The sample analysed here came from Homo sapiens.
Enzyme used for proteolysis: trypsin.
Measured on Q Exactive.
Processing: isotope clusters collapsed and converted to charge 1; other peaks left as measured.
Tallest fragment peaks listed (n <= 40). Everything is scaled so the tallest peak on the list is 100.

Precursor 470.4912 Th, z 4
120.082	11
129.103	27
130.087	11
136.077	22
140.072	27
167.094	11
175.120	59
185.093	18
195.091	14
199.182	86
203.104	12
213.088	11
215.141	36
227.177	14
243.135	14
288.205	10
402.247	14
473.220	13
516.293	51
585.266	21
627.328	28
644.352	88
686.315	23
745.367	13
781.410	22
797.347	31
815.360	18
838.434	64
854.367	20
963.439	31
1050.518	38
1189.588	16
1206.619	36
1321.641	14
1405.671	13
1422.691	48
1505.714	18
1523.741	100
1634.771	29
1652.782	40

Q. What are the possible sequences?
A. LLETTDRPDGHQNNLR, very high, 99%

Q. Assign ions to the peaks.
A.
mz,ion
167.094,int(GH-CO)
175.120,y1
185.093,int(PD-CO)
195.091,int(GH)
199.182,a2
203.104,int(TT)
213.088,int(PD)
215.141,int(LE-CO)
227.177,b2
243.135,int(LE)
288.205,y2
402.247,y3
516.293,y4
627.328,y5-NH3
644.352,y5
781.410,y6
838.434,y7
1050.518,y9
1189.588,y10-NH3
1206.619,y10
1321.641,y11
1405.671,y12-NH3
1422.691,y12
1523.741,y13
1634.771,y14-H2O
1652.782,y14

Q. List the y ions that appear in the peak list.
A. y1, y2, y3, y4, y5, y6, y7, y9, y10, y11, y12, y13 and y14.

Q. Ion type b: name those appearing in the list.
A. b2.

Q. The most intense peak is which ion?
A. m/z 1523.741 is labelled y13, which refers to the last 13 residues (TTDRPDGHQNNLR), charge 1+.

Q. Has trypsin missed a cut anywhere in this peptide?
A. The peptide contains none.